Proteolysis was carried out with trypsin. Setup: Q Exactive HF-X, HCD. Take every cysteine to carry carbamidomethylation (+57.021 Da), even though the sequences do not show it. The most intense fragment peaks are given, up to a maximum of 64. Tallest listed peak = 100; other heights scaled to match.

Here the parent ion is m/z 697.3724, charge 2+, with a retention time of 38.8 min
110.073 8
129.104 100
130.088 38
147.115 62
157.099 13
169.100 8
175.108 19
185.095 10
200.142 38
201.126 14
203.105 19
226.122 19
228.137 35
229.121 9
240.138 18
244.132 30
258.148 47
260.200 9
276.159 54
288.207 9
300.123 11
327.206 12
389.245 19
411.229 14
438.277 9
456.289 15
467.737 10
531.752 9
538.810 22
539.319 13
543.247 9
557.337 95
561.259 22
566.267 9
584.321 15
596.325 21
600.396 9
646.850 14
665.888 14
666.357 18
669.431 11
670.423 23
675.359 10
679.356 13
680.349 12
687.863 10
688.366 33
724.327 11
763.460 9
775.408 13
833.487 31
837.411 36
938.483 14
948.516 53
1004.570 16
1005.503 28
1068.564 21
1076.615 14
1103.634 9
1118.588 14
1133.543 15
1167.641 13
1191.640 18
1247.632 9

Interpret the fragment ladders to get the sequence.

The precursor is at m/z 697.3724, its charge is 2+, and its neutral mass is 1392.730 Da.

y-ion ladder, read starting at the C-terminus, from H2O plus a proton (19.018):
y1 147.115: +128.097 = K
y2 276.159: +129.044 = E
y3 389.245: +113.086 = L/I
y5 557.337: +168.092 = maybe A + P; order not shown
y6 670.423: +113.086 = L/I
y7 833.487: +163.064 = Y
y8 948.516: +115.029 = D
y9 1076.615: +128.099 = K
y10 1191.640: +115.025 = D
Gap from the last y ion to MH+: 202.10 = maybe A + M, or T + T; order not shown

The b series goes from the N-terminus, and its starting value is a proton (1.007):
b2 203.105: +202.098 = a gap consistent with T + T
b? 561.259: +358.154 = an unread stretch
b? 724.327: +163.068 = Y
b? 837.411: +113.084 = L/I
b? 1005.503: +168.092 = maybe A + P; order not shown
b? 1118.588: +113.085 = L/I
b? 1247.632: +129.044 = E
The whole peptide (MH+ - H2O) lies 128.09 above the last b ion, matching K

The steps fix [202.098]DKDYL[168.092]LEK, where a mass stands for residues that they leave open. Mass does not tell L from I, so L stands for either.

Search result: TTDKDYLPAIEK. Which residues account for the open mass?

Gap 202.098 -> TT (202.095)
Gap 168.092 -> PA (168.090)
Calculated mass 1392.714 Da; observed 1392.730 Da.

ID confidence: 99%
Assignments:
y1-H2O: 129.104
y5: 557.337
y1: 147.115
y2: 276.159
y8: 948.516
y2-H2O: 258.148
y1-NH3: 130.088
b7: 837.411
prec-H2O^2+: 688.366
y7: 833.487
internal DK: 244.132
b9: 1005.503
y6: 670.423
y9^2+: 538.810
b5: 561.259
y10^2+: 596.325
a2: 175.108
y3: 389.245
b2: 203.105
y10: 1191.640
internal PAIE: 411.229
y9: 1076.615
y11^2+: 646.850
b10: 1118.588
b3-H2O: 300.123
b6: 724.327
b2-H2O: 185.095
b8^2+: 467.737
b11: 1247.632
b5-H2O: 543.247
internal PA: 169.100